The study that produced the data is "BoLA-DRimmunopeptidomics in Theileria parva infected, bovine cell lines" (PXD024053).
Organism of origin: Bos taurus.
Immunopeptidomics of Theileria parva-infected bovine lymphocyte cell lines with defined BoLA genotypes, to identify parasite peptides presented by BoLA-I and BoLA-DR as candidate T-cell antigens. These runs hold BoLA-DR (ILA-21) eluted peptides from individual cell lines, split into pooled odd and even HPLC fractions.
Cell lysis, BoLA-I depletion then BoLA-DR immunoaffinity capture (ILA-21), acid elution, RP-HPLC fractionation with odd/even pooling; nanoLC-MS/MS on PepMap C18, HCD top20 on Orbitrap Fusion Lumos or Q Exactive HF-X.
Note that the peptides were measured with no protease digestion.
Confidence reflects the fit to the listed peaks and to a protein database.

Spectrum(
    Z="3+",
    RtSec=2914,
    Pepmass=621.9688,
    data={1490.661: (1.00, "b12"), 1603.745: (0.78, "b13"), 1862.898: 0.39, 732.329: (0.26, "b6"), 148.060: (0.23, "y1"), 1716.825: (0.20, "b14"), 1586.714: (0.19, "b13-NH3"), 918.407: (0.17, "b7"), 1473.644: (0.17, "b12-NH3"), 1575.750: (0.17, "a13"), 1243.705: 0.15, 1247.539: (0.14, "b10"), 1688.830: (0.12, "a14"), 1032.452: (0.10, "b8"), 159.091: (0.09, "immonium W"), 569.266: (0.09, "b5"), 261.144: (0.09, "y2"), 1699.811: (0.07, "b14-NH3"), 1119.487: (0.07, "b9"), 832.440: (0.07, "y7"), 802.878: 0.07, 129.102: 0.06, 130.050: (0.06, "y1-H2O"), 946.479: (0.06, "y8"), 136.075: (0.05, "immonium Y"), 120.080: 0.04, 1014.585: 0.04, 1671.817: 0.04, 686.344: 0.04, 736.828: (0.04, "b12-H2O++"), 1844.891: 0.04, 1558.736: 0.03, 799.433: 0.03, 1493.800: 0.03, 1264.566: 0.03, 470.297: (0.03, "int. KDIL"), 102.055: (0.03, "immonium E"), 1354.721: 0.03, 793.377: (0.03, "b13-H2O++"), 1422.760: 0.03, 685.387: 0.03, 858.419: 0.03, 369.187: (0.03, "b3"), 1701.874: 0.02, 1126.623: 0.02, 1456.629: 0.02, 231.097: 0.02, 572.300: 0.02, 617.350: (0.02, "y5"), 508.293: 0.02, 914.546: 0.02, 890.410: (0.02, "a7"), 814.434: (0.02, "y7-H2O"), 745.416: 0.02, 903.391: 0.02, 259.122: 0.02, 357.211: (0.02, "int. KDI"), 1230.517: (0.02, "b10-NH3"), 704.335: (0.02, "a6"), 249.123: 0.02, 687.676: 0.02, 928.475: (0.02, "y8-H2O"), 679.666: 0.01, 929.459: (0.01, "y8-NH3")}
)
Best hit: RPDAEYWNSQKDILE
Match confidence: 0.50
Alternative assignments: RPDAEYWNSQKDLLE, probability 0.50
Leucine and isoleucine cannot be told apart here.
Observed mass: 1862.885 Da